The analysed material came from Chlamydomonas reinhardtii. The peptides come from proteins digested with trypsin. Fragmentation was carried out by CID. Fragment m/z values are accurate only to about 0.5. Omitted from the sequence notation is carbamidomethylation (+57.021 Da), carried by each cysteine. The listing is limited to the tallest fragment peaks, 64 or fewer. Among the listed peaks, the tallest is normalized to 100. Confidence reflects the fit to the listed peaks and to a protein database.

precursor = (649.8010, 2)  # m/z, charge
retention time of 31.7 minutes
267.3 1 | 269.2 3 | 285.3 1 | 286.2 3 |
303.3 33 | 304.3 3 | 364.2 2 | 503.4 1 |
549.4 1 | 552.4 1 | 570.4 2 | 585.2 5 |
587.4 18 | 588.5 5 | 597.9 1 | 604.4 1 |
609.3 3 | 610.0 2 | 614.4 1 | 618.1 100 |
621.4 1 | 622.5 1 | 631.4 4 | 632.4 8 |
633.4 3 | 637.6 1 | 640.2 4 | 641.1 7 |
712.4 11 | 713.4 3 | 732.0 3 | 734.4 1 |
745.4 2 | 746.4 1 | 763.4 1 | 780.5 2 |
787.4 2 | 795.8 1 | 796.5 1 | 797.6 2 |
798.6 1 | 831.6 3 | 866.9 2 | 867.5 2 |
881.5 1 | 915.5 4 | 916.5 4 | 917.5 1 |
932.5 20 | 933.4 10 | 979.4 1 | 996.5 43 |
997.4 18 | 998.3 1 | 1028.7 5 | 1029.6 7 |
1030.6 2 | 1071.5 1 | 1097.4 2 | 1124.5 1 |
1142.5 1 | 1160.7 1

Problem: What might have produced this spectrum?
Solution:
  RAPFDM(ox)FDQR (99%)

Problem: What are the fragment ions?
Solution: {"b8": 996.5, "y2": 303.3, "b5": 587.4, "b8+i": 997.4, "y5": 712.4, "parent-18^2": 641.1, "b5+i": 588.5, "y2-17": 286.2, "y5+i": 713.4}

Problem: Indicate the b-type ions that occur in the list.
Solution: b5 and b8.